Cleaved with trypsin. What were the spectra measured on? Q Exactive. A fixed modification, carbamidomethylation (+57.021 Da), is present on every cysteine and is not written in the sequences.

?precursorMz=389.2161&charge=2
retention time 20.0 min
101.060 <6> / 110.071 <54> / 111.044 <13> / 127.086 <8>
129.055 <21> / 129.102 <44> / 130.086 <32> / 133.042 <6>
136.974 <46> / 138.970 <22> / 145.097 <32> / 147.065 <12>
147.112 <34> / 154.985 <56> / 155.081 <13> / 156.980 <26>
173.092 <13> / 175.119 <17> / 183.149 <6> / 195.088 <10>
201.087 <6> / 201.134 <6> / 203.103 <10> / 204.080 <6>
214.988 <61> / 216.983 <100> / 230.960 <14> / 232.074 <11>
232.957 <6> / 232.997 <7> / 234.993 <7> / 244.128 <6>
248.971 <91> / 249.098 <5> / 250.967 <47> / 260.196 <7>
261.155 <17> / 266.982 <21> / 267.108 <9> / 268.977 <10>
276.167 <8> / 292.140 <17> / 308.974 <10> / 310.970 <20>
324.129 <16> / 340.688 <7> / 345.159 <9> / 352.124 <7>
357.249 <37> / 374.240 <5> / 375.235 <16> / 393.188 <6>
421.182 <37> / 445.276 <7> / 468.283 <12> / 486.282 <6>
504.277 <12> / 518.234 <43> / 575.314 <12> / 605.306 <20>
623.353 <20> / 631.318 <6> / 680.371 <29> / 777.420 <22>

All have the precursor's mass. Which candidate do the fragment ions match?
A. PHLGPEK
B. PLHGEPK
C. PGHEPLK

Result: C, PGHEPLK. Matched b and y ion counts: 4 for A, 4 for B and 11 for C.

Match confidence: almost certain, 99%
Labelled peaks:
147.112 y1 +K
260.196 y2 +L
357.249 y3 +P
623.353 y5 +HE
680.371 y6 +G
340.688 y6 2+
155.081 b2 +PG
292.140 b3 +H
421.182 b4 +E
518.234 b5 +P
631.318 b6 +L
129.102 y1-H2O
130.086 y1-NH3
468.283 y4-H2O
127.086 a2
393.188 a4
777.420 prec
324.129 internal-GHE
110.071 immonium H